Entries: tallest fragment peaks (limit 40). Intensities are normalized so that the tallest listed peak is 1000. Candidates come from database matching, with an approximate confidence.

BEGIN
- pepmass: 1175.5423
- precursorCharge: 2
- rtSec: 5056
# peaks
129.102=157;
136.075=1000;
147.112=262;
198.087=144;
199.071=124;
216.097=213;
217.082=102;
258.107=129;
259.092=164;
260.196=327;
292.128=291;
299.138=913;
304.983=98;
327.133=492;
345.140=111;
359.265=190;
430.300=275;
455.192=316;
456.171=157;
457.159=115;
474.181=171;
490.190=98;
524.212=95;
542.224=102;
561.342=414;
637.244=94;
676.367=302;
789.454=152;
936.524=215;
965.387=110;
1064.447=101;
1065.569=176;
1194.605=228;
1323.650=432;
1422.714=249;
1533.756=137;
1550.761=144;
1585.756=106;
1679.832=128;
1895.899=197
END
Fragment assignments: 129.102 y1-H2O, 136.075 immonium Y, 147.112 y1, 198.087 int QS-H2O, 199.071 int SE-H2O, 216.097 int QS, 217.082 int SE, 258.107 int EQ, 259.092 int EE, 260.196 y2, 292.128 int YQ, 299.138 a2, 327.133 b2, 345.140 int QSE, 359.265 y3, 430.300 y4, 455.192 b3, 474.181 int QSEE, 524.212 b4-H2O, 542.224 b4, 561.342 y5, 676.367 y6, 789.454 y7, 936.524 y8, 1065.569 y9, 1194.605 y10, 1323.650 y11, 1422.714 y12, 1533.756 y13-NH3, 1550.761 y13, 1679.832 y14, 1895.899 y16
Top candidate: YYQSEEQVEEEFLDMAVLK, very strong
Mods: none; Explained intensity: 90%; Protein: DNA replication licensing factor MCM4 (Mcm4, P49717); Residues: 669-687; Observed mass: 2349.070 Da

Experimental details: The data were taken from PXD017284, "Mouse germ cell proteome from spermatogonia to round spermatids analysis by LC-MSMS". Derived from Mus musculus. Recorded for this sample: material: male germ cells; fraction: fraction 1. The protein sample was treated with trypsin for digestion. Instrument: Q Exactive HF (fragmentation by HCD).